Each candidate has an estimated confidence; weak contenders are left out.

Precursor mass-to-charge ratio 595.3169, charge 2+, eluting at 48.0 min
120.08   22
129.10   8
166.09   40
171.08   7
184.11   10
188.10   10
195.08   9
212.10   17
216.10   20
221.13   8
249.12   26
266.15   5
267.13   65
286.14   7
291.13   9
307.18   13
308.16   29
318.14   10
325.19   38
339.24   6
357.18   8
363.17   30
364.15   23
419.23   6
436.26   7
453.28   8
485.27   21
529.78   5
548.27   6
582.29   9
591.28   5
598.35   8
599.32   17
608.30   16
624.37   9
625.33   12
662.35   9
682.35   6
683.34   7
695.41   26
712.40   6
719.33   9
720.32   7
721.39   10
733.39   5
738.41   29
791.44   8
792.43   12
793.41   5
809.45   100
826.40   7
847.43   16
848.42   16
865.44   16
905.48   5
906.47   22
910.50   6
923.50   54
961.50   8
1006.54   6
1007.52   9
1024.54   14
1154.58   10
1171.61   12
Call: NPLKGDLANTF
How sure: confident, 99%
Modified residues: none | Elemental formula: C53H84N14O17 | Calculated mass: 1188.6139 Da | Backbone bonds with an ion: 8 of 10 | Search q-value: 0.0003 | Protein match: All-trans retinoic acid-induced differentiation factor (ATRAID, Q6UW56) | Residues: 103-113 | Organism: Homo sapiens | Precursor neutral mass: 1188.619 Da
Fragment assignments:
166.09 y1
184.11 a2
188.10 internal-NT-CO
195.08 b2-NH3
212.10 b2
216.10 internal-NT
249.12 y2-H2O
267.13 y2
286.14 internal-GDL
307.18 b3-H2O
308.16 b3-NH3
325.19 b3
339.24 internal-PLK
357.18 internal-GDLA
363.17 y3-H2O
364.15 y3-NH3
436.26 b4-NH3
453.28 b4
529.78 y10-NH3^2
548.27 y5-NH3
608.30 b6-NH3
624.37 internal-PLKGDL
625.33 b6
719.33 y7-H2O
720.32 y7-NH3
721.39 b7-NH3
738.41 b7
791.44 b8-H2O
792.43 b8-NH3
809.45 b8
847.43 y8-H2O
848.42 y8-NH3
865.44 y8
905.48 b9-H2O
906.47 b9-NH3
923.50 b9
961.50 y9-NH3
1006.54 b10-H2O
1007.52 b10-NH3
1024.54 b10

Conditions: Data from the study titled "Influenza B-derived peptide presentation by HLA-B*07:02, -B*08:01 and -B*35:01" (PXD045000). Species: Homo sapiens. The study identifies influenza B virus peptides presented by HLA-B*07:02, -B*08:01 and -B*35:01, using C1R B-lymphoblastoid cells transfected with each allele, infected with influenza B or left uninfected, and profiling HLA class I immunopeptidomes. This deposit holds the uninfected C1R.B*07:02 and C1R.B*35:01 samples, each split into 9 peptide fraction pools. Sample details: strain: C1R.B*35:01; material: B-lymphoblastoid cells; genotype: transfected with HLA-B*35:01; treatment: uninfected; extract: HLA class I peptides immunopurified with W6/32 antibody; fraction: pool 1. Enzyme: none (no digestion step). Instrument of acquisition: Q Exactive.